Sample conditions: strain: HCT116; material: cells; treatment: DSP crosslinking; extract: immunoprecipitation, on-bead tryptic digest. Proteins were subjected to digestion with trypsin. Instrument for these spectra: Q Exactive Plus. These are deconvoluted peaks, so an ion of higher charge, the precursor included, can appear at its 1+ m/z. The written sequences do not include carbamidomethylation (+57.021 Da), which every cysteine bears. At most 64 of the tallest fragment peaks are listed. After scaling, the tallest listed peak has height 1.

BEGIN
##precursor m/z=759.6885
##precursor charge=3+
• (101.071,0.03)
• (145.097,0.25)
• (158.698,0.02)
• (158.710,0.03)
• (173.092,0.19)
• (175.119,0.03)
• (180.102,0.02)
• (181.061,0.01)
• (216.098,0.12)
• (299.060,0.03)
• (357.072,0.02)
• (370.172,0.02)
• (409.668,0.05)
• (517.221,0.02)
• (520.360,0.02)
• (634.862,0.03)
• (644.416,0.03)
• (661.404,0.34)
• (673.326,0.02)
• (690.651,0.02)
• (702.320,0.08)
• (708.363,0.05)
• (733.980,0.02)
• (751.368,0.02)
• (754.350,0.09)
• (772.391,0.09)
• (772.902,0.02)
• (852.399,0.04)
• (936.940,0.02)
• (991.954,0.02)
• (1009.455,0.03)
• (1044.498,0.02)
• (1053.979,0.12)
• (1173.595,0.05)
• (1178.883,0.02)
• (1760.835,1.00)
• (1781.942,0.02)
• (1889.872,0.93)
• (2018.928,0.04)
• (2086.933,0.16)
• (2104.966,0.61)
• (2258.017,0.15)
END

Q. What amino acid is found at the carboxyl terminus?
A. R, arginine.

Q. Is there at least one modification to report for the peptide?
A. No, there is none to report.

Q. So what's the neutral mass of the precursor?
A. 2276.044 Da, found by subtracting 1.00728 from the m/z and multiplying the difference by 3.

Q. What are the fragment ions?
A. 175.119 = y1, 1173.595 = y9, 708.363 = y11^2, 772.391 = y12^2, 852.399 = y13^2, 1760.835 = y14, 1889.872 = y15, 1009.455 = y16^2, 2104.966 = y17, 173.092 = b2, 517.221 = b5, 936.940 = y15-NH3^2, 2086.933 = y17-H2O, 370.172 = b4-H2O, 145.097 = a2, 216.098 = int(SQ), 101.071 = immonium Q

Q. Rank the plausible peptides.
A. TASQEGCQELTQEQRDQLR
How sure: almost certain, 99%

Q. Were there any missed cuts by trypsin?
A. Count: 1. Location: after R15.

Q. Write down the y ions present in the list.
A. y1, y9, y11, y12, y13, y14, y15, y16 and y17.